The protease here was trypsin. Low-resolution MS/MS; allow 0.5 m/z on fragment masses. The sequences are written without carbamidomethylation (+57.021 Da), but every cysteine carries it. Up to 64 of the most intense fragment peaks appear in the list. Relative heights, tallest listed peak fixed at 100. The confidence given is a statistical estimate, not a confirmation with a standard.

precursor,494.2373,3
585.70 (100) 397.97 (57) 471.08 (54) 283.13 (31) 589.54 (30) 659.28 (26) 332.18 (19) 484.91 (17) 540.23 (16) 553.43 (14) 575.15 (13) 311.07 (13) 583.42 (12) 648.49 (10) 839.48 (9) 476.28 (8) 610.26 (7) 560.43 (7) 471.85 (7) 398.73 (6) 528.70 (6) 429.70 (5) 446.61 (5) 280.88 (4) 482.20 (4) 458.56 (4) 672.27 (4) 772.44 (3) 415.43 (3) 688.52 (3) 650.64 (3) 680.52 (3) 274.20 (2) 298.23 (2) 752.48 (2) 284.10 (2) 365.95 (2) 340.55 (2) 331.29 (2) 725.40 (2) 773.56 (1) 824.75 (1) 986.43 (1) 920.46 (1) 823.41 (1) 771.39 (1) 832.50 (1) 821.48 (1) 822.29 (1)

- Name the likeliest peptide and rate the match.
  YFNDPNFK[+8.0142]DFR[+10.0083], probability 0.99

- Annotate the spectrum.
  y2 = 332.18; y4 = 583.42; y7(2+) = 471.08; y8(2+) = 528.70; y9(2+) = 585.70; y10(2+) = 659.28; b2 = 311.07; b4 = 540.23; b9(2+) = 575.15; a2 = 283.13

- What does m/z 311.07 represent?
  m/z 311.07 = b2; the first 2 residues (YF), charge 1+.

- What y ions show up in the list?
  y2, y4, y7, y8, y9 and y10.